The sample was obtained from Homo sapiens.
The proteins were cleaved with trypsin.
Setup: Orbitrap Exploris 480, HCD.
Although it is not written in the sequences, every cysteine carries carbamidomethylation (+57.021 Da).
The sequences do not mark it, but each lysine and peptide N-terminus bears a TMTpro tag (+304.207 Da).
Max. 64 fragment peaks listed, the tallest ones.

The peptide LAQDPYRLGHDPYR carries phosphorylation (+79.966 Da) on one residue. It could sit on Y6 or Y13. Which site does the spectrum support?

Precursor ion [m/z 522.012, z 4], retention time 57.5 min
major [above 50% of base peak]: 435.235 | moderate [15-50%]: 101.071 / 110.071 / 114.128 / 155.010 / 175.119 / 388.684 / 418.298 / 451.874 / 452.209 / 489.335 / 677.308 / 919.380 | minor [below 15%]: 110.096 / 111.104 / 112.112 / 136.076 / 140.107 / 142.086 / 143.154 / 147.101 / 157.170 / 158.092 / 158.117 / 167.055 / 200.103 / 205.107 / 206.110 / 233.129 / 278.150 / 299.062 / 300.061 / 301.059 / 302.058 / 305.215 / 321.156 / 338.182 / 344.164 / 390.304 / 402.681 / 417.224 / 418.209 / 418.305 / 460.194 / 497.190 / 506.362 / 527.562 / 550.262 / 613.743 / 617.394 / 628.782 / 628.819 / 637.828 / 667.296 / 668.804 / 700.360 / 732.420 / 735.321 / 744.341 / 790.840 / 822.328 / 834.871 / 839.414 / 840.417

Looking at y3 at 435.235, y4 at 550.262 and y6 at 744.341, the match is with Y6, not with Y13. Site assignment: Y6 (LAQDPY[Phospho]RLGHDPYR).

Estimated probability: 0.99
Peak assignments:
435.24 y3
418.30 b1
489.34 b2
677.31 y10^2+
452.21 y10^3+ 13C
175.12 y1
101.07 imm Q
110.07 imm H
451.87 y10^3+
732.42 b4
305.22 whole tag
550.26 y4
390.30 a1
418.21 y3-NH3
617.39 b3
417.22 y3-H2O
667.30 int. PY[Phospho]RLG
321.16 y2-NH3
744.34 y6
839.41 y7-H2O
344.16 y5^2+
628.78 y9^2+
158.09 y1-NH3
136.08 imm Y
338.18 y2
497.19 int. PY[Phospho]R
200.10 int. AQ